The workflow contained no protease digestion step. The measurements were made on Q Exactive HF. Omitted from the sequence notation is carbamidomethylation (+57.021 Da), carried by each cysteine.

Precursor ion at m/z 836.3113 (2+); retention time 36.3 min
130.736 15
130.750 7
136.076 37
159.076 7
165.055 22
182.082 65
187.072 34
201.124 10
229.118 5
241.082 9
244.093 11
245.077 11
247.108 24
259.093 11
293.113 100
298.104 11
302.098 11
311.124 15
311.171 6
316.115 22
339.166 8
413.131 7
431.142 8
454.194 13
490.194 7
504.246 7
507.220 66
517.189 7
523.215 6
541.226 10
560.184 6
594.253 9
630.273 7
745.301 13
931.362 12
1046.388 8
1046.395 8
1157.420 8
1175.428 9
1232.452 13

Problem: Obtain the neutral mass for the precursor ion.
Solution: 1670.608 Da, which is the difference m/z − 1.00728 multiplied by 2.

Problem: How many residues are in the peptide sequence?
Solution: The peptide has 16 residues.

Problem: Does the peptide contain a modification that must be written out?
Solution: None.

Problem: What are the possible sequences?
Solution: EVGADSADGEDEGEEY
Probability correct: 0.99
Other candidates: none found

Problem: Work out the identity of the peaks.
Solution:
Imm-Y 136.076
int SA 159.076
y_1 182.082
int AD 187.072
a_2 201.124
b_2 229.118
int EE-H2O 241.082
int GAD 244.093
int ED 245.077
int EE 259.093
y_2-H2O 293.113
int EGE-H2O 298.104
int DGE 302.098
y_2 311.124
int EGE 316.115
b_4-H2O 339.166
int GEDE 431.142
b_5-H2O 454.194
b_6-H2O 541.226
b_7 630.273
b_8 745.301
b_10 931.362
b_11 1046.388
b_12-H2O 1157.420
b_12 1175.428
b_13 1232.452